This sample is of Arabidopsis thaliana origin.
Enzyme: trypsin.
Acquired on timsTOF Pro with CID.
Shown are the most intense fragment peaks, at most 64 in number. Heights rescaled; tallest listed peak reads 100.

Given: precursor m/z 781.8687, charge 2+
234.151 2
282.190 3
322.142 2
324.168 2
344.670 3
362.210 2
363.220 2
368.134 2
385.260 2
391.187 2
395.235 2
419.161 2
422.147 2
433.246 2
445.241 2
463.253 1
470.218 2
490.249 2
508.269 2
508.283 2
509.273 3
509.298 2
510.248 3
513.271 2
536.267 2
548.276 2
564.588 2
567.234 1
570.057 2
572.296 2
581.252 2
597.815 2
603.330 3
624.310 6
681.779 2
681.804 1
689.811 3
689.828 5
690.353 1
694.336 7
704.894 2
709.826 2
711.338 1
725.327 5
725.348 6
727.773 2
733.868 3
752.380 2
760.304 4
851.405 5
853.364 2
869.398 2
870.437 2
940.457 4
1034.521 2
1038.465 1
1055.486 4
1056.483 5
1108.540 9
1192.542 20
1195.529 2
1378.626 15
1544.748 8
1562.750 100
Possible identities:
  LAWHDAGTYDAQSK - 99%
Mods: none
Mass error: +4.3 ppm
Share of listed intensity explained: 29%
Cleavages seen: 11 of 13
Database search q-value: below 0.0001
Assigned peaks:
y11+: 1192.54
y12+: 1378.63
b6+: 694.34
y8-H2O+: 851.41
y13++: 725.33
y10+ isotope: 1056.48
y9+: 940.46
y10+: 1055.49
y12++: 689.81
b4+: 508.27
y5+: 548.28
int GTY: 322.14
b4-H2O+: 490.25
y3+: 362.21
y8+: 869.40
y2+: 234.15
y4+: 433.25
y10-NH3+: 1038.47
y6+: 711.34